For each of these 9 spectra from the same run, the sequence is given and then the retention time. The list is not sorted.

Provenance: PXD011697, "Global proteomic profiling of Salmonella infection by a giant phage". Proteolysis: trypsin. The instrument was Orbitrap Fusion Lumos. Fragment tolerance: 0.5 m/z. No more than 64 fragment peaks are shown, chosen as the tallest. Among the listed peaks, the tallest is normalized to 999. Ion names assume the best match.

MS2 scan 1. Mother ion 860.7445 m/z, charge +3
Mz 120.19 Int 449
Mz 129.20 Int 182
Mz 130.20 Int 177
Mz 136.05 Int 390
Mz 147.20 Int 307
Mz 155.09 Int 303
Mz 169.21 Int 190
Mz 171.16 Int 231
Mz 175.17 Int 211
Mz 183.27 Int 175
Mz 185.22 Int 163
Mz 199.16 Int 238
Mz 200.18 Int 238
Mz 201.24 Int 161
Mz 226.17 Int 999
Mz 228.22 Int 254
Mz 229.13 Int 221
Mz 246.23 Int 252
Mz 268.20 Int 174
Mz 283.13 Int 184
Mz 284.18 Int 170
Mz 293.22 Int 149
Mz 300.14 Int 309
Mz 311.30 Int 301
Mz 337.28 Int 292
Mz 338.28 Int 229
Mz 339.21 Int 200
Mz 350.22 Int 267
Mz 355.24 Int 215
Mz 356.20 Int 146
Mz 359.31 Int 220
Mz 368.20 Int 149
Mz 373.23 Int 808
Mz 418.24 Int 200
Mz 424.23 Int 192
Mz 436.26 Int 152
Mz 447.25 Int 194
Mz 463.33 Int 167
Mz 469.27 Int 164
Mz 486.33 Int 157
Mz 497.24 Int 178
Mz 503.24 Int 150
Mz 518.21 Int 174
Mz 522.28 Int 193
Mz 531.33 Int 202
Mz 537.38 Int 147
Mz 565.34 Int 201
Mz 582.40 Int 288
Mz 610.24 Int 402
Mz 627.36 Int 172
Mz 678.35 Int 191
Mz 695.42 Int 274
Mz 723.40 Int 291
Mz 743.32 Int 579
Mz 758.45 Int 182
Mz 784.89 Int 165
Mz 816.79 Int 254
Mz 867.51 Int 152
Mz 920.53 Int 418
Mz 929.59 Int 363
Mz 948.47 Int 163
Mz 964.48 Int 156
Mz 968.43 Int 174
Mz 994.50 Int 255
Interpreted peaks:
147.20  y1 +K
246.23  y2 +V
359.31  y3 +L
522.28  y4 +Y
867.51  y7 +TED
968.43  y8 +T
743.32  y13 2+
929.59  y16 2+ +PQF
171.16  b2 +LG
300.14  b3 +E
463.33  b4 +Y
610.24  b5 +F
723.40  b6 +L
948.47  b8 +PQ
228.22  y2-H2O
920.53  a8 or y16-H2O 2+
120.19  immonium F
136.05  immonium Y
Interpretation: LGEYFLPQFPTGDM(ox)TTEDYLVK
Reliability: 0.99
RT (min): 95.3

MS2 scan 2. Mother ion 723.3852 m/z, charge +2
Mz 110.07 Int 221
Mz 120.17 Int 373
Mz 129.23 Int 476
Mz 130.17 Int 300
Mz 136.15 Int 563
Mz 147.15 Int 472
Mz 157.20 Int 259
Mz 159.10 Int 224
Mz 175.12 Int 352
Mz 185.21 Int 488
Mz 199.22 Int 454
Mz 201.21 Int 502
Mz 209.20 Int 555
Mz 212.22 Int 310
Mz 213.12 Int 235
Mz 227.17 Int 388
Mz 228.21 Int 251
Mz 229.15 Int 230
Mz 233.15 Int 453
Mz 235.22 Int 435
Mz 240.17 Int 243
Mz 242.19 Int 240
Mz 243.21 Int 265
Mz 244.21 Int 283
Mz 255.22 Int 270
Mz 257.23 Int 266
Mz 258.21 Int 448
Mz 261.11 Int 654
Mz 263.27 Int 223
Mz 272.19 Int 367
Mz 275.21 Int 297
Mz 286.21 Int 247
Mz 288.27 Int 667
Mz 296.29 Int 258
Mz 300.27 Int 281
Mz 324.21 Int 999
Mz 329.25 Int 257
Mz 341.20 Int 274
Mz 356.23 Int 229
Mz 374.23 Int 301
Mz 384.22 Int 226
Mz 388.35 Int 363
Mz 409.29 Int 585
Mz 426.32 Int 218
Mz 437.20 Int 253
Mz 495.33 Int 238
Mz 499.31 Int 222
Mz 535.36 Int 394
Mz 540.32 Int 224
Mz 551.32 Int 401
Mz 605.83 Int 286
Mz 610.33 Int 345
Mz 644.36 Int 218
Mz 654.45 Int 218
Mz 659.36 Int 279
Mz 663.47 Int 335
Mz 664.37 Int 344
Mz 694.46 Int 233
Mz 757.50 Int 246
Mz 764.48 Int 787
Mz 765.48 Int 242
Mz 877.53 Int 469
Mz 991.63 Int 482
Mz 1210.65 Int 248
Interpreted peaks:
147.15  y1 +K
275.21  y2 +Q
388.35  y3 +L
535.36  y4 +F
663.47  y5 +Q
764.48  y6 +T
877.53  y7 +L
991.63  y8 +N
610.33  y10 2+ +DL
227.17  b2 +EP
129.23  y1-H2O
257.23  y2-H2O
209.20  b2-H2O
324.21  b3-H2O
437.20  b4-H2O
551.32  b5-H2O
664.37  b6-H2O
199.22  a2
120.17  immonium F
765.48  y6 isotope
Interpretation: EPDLNLTQFLQK
Reliability: 0.99
RT (min): 82.5

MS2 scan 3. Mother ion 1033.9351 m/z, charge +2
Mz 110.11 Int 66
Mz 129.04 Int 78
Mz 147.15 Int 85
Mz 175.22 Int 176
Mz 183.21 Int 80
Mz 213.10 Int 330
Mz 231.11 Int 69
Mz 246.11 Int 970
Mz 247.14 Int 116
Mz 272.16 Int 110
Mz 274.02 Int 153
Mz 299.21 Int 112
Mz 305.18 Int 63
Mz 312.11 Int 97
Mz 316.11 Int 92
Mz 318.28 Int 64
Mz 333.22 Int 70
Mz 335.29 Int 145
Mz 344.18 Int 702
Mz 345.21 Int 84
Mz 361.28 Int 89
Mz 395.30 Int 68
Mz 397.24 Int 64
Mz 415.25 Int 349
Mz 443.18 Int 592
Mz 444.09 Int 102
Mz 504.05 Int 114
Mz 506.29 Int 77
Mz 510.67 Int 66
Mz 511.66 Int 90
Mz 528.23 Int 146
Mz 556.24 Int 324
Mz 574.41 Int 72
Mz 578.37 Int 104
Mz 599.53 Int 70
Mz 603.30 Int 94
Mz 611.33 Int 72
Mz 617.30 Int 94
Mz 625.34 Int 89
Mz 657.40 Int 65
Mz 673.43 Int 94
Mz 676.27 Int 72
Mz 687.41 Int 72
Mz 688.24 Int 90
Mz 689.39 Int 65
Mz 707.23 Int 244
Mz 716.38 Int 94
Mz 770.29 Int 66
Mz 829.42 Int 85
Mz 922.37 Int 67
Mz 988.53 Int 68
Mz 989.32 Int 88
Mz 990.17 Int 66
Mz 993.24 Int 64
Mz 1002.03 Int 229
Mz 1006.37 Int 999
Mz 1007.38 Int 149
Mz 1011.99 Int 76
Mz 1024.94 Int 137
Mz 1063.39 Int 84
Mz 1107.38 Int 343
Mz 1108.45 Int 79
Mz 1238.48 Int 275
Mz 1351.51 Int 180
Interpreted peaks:
175.22  y1 +R
335.29  y2 +C(cam)
578.37  y4 +NE
707.23  y5 +E
1006.37  y8 +PSD
1107.38  y9 +T
1238.48  y10 +M
1351.51  y11 +I
676.27  y11 2+
274.02  b2 +C(cam)I
617.30  b5 +PDM
716.38  b6 +V
829.42  b7 +I
989.32  y8-NH3
246.11  a2
688.24  a6
1024.94  parent-H2O 2+
990.17  y8-NH3 isotope
1007.38  y8 isotope
1108.45  y9 isotope
Interpretation: C(cam)IPDMVIMTPSDENEC(cam)R
Reliability: 0.99
RT (min): 67.4

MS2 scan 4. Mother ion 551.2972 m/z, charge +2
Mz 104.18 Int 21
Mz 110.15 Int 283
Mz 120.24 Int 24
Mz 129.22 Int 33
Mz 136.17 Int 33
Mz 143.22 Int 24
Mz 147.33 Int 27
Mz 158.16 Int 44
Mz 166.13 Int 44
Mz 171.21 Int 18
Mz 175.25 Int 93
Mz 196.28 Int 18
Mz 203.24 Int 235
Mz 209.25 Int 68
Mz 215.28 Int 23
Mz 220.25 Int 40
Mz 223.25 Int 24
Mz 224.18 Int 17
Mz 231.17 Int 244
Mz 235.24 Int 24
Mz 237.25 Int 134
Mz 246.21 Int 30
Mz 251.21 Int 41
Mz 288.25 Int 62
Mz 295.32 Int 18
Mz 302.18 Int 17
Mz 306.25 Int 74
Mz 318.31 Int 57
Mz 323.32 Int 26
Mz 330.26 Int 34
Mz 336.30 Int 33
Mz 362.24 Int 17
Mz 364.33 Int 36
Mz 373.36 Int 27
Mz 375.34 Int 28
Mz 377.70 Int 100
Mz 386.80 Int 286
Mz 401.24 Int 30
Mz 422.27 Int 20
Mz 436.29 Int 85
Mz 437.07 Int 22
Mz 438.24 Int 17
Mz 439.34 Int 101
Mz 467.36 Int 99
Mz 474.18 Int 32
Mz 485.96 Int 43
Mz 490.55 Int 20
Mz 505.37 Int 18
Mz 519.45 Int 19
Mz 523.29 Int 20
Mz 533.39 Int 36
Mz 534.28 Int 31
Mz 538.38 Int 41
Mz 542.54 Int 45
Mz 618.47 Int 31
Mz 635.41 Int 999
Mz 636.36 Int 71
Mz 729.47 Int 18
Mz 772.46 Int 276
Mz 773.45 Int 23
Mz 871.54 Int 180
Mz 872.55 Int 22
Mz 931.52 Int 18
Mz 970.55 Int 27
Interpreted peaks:
175.25  y1 +R
375.34  y3 +TV
538.38  y4 +Y
635.41  y5 +P
318.31  y5 2+
772.46  y6 +H
386.80  y6 2+
871.54  y7 +V
436.29  y7 2+
970.55  y8 +V
485.96  y8 2+
231.17  b2 +MV
330.26  b3 +V
467.36  b4 +H
158.16  y1-NH3
618.47  y5-NH3
377.70  y6-H2O 2+
203.24  a2
439.34  a4
542.54  parent-H2O 2+
110.15  immonium H
136.17  immonium Y
636.36  y5 isotope
773.45  y6 isotope
872.55  y7 isotope
Interpretation: MVVHPYTVR
Reliability: 0.99
RT (min): 39.0

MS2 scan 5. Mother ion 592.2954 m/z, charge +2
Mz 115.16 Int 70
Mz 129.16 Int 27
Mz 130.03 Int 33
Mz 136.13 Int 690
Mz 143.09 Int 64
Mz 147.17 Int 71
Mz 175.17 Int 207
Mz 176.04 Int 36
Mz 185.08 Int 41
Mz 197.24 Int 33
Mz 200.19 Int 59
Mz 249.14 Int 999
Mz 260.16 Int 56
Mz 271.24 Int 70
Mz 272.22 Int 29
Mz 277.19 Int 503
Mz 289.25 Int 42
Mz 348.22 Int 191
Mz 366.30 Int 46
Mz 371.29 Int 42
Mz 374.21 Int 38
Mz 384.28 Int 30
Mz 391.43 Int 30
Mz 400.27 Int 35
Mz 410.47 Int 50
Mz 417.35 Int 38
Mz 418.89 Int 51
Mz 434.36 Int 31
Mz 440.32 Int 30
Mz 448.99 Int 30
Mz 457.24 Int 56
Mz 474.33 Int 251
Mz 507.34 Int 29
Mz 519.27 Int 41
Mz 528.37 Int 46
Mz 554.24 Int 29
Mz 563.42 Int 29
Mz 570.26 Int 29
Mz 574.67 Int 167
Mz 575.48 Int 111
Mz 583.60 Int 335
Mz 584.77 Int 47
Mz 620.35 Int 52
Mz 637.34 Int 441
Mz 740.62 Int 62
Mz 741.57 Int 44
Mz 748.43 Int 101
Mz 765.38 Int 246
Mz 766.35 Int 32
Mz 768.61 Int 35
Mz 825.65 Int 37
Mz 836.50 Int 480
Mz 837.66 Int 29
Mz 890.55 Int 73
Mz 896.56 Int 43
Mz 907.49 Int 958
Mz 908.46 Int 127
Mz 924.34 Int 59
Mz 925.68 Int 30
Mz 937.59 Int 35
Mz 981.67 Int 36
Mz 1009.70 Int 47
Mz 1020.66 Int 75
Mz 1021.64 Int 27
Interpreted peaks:
175.17  y1 +R
289.25  y2 +N
417.35  y3 +Q
474.33  y4 +G
637.34  y5 +Y
765.38  y6 +Q
836.50  y7 +A
907.49  y8 +A
1020.66  y9 +L
277.19  b2 +YL
348.22  b3 +A
271.24  y2-H2O
400.27  y3-NH3
457.24  y4-NH3
620.35  y5-NH3
748.43  y6-NH3
890.55  y8-NH3
249.14  a2
583.60  parent-H2O 2+
766.35  y6 isotope
837.66  y7 isotope
908.46  y8 isotope
1021.64  y9 isotope
Interpretation: YLAAQYGQNR
Reliability: 0.99
RT (min): 36.4

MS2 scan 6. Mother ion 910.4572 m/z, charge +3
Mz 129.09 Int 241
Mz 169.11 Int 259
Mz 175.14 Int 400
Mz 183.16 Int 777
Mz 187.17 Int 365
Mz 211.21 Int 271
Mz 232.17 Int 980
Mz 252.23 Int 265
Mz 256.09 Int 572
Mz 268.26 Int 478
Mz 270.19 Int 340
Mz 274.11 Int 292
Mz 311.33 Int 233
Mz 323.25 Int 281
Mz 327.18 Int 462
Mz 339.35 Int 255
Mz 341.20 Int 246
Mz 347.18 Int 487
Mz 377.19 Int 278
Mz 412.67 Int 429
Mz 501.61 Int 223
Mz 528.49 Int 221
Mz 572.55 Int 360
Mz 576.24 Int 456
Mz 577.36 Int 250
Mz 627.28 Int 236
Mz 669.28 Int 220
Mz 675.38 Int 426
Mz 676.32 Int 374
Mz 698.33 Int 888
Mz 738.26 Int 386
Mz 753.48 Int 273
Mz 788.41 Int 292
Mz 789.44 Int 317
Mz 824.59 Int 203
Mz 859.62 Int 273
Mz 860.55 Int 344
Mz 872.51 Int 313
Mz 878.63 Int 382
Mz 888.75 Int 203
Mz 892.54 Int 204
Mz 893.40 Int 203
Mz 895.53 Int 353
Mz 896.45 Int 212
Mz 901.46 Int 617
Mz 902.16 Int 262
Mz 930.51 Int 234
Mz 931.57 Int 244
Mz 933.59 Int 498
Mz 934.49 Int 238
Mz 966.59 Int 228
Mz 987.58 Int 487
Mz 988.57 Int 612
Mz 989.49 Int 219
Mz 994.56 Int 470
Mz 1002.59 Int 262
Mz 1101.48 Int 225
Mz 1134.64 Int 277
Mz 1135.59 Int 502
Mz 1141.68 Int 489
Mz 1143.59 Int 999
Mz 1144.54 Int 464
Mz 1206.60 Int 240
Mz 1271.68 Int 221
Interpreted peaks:
377.19  y3 +ETK
274.11  y5 2+ +GL
675.38  y6 +Q
789.44  y7 +N
933.59  y9 +GS
1143.59  y11 +PI
572.55  y11 2+
1271.68  y13 +GA
270.19  b2 +RL
528.49  b4 +EE
627.28  b5 +V
931.57  b8 +GC(cam)S
1002.59  b9 +A
501.61  b9 2+
252.23  b2-H2O
129.09  a1 or y1-H2O
1101.48  b10 or y22 2+
934.49  y9 isotope
1144.54  y11 isotope
Interpretation: RLEEVGC(cam)SAVM(ox)PLGAPIGSNQGLETK
Reliability: 0.99
RT (min): 64.3

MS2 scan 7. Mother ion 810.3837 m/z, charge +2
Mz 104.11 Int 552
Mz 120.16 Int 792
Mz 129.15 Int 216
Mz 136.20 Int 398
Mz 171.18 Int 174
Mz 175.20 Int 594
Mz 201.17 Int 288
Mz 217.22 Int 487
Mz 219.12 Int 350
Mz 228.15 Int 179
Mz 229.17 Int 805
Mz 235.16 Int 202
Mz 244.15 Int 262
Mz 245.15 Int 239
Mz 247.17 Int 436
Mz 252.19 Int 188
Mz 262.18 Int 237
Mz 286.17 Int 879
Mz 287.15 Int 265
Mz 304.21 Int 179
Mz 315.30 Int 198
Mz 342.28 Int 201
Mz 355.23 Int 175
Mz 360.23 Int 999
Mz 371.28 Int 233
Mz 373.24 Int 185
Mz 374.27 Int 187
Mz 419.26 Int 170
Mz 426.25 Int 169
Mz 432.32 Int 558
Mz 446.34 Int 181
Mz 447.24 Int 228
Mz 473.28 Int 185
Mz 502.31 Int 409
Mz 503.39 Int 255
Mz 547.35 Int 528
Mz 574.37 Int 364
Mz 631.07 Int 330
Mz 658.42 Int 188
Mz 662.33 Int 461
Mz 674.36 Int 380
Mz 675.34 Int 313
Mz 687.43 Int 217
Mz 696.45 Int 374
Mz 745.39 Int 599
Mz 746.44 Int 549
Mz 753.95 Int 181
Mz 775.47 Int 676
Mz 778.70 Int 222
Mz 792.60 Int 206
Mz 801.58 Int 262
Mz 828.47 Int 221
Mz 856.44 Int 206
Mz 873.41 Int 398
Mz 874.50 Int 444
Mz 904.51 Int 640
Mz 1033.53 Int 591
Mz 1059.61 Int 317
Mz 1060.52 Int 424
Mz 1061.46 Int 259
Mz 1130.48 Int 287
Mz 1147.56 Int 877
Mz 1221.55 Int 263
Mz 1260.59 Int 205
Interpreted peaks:
175.20  y1 +R
304.21  y2 +E
432.32  y3 +K
547.35  y4 +D
662.33  y5 +D
775.47  y6 +L
904.51  y7 +E
1033.53  y8 +E
1147.56  y9 +N
574.37  y9 2+
1260.59  y10 +L
631.07  y10 2+
696.45  y11 2+ +M
753.95  y12 2+ +D
229.17  b2 +LD
360.23  b3 +M
473.28  b4 +L
1130.48  y9-NH3
687.43  y11-H2O 2+
342.28  b3-H2O
828.47  b7-NH3
201.17  a2
801.58  parent-H2O 2+
104.11  immonium M
Interpretation: LDMLNEELDDKER
Reliability: 0.99
RT (min): 57.9

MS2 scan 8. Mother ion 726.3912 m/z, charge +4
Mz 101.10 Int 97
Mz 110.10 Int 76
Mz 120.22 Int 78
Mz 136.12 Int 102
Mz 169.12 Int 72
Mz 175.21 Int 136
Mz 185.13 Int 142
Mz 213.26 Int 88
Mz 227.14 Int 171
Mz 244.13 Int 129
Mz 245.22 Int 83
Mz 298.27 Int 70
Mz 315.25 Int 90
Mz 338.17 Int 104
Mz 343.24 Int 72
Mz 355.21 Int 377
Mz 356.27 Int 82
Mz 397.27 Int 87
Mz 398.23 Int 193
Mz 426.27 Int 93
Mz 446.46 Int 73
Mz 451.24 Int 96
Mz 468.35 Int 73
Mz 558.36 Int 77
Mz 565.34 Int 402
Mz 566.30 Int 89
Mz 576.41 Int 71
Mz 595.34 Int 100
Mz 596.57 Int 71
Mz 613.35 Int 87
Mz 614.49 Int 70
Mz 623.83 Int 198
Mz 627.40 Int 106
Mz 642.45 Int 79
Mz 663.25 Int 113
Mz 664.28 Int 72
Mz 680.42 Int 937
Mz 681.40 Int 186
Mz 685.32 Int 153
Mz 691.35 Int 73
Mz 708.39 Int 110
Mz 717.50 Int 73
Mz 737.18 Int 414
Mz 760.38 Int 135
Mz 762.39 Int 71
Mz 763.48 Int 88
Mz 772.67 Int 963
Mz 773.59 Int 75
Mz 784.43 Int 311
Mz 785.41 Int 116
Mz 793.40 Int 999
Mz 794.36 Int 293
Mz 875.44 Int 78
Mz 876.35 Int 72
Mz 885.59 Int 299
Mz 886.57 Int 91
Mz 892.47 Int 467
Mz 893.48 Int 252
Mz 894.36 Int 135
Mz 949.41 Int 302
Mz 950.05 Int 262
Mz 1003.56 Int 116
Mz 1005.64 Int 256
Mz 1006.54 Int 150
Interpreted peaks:
175.21  y1 +R
338.17  y2 +Y
451.24  y3 +I
565.34  y4 +N
793.40  y6 +ID
397.27  y6 2+
892.47  y7 +V
1005.64  y8 +L
398.23  b3 +LFH
685.32  b6 +SEA
343.24  b6 2+
784.43  b7 +V
623.83  b11 2+
737.18  b13 2+ +LI
885.59  b16 2+ +APE
949.41  b17 2+ +Q
875.44  y7-NH3
680.42  y5 or b12 2+
763.48  b14-H2O 2+ or y13-H2O 2+
772.67  y13 2+ or b14 2+
110.10  immonium H
120.22  immonium F
136.12  immonium Y
566.30  y4 isotope
785.41  b7 isotope
794.36  y6 isotope
893.48  y7 isotope
1006.54  y8 isotope
Interpretation: LFHSEAVPIDHLIAPEQLVIDNIYR
Reliability: 0.99
RT (min): 98.3

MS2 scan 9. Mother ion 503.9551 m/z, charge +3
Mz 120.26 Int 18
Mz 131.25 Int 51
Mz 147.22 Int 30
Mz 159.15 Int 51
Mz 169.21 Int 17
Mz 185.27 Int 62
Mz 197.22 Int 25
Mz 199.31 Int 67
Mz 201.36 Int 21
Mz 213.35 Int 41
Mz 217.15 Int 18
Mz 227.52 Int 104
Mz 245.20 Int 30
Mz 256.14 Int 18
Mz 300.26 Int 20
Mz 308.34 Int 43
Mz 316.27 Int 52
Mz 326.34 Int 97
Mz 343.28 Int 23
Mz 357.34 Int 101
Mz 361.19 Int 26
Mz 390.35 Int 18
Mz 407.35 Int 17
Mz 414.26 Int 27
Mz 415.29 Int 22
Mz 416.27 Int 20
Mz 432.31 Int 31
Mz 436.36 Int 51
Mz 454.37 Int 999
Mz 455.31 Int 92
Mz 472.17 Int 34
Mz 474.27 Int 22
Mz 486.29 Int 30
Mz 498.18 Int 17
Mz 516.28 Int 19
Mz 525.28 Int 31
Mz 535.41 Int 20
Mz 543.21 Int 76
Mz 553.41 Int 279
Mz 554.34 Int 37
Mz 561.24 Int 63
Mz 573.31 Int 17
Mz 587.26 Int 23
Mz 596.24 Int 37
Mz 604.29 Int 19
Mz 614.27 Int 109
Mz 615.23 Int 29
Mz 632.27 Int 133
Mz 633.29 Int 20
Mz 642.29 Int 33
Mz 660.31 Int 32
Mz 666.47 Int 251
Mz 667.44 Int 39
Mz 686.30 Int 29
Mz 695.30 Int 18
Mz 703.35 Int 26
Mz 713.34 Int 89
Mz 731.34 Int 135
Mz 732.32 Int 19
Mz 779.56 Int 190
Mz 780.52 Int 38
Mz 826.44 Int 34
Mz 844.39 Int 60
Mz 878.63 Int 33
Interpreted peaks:
147.22  y1 +K
357.34  y3 +PI
454.37  y4 +P
553.41  y5 +V
666.47  y6 +L
779.56  y7 +I
878.63  y8 +V
159.15  b2 +AS
432.31  b5 +GTD
561.24  b6 +E
632.27  b7 +A
731.34  b8 +V
844.39  b9 +I
436.36  y4-H2O
543.21  b6-H2O
614.27  b7-H2O
713.34  b8-H2O
826.44  b9-H2O
455.31  y4 isotope
554.34  y5 isotope
615.23  b7-H2O isotope
633.29  b7 isotope
732.32  b8 isotope
780.52  y7 isotope
Interpretation: ASGTDEAVILVPPIK
Reliability: 0.99
RT (min): 72.2